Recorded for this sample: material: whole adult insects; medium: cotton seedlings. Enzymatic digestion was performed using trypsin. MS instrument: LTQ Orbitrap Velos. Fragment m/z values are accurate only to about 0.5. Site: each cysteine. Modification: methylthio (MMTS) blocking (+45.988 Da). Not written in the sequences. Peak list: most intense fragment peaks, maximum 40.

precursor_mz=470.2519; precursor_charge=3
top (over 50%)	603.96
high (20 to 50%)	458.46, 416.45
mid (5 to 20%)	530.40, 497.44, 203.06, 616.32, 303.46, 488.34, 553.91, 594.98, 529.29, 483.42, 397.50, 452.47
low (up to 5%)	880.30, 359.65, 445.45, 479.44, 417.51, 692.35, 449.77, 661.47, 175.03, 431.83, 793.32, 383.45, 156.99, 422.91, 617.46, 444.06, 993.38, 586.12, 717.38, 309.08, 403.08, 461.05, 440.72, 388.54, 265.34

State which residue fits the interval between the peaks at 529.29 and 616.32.
It works out to 87.03, which fits serine (S) (residue mass 87.03).

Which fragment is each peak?
y2: 303.46
y3: 416.45
y4: 529.29
y5: 616.32
y6: 717.38
y9²⁺: 530.40
y10²⁺: 603.96
y11²⁺: 661.47
b2: 203.06
b6: 692.35
b7: 793.32
b8: 880.30
b9: 993.38
b9²⁺: 497.44
b10²⁺: 553.91
y1-H2O: 156.99
b9-H2O²⁺: 488.34
y3 M+1: 417.51
y5 M+1: 617.46

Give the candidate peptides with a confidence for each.
SDFDKVTSLLQR
Confidence: 99%

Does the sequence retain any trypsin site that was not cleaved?
It contains 1, located after K5.

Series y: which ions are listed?
y2, y3, y4, y5, y6, y9, y10 and y11.

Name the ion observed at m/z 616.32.
m/z 616.32 corresponds to y5, i.e. the last 5 residues (SLLQR), charge 1+.

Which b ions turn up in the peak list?
b2, b6, b7, b8, b9 and b10.